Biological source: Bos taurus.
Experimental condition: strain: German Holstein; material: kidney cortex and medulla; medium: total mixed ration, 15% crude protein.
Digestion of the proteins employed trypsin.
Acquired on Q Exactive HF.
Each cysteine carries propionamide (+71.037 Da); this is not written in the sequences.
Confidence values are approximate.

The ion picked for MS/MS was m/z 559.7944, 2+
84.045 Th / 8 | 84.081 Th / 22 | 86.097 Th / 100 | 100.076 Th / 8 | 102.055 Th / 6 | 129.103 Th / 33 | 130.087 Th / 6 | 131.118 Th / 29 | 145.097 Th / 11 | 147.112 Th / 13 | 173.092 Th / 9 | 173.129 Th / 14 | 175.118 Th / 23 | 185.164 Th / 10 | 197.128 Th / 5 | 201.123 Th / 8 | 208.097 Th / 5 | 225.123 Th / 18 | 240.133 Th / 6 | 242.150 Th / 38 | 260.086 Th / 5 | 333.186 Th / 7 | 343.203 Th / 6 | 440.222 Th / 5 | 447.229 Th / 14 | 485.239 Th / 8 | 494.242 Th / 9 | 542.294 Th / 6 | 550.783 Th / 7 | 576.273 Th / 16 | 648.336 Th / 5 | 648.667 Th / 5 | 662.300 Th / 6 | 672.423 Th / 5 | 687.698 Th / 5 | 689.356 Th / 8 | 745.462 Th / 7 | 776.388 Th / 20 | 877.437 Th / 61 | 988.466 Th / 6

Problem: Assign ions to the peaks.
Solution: y1 = 175.118, y3 = 333.186, y4 = 447.229, y5 = 576.273, y6 = 689.356, y7 = 776.388, y8 = 877.437, b2 = 242.150, y9-NH3 = 988.466, y9-H2O^2+ = 494.242, b2-NH3 = 225.123, precursor-H2O^2+ = 550.783, internal SL-CO = 173.129, internal SL = 201.123, imm E-H2O = 84.045, imm L/I = 86.097, imm E = 102.055

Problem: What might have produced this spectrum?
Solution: LQTSLENGTR
Probability correct: 0.99
Competing matches: none

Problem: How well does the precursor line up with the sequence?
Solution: Calculated m/z: 559.7937; error: +1.3 ppm.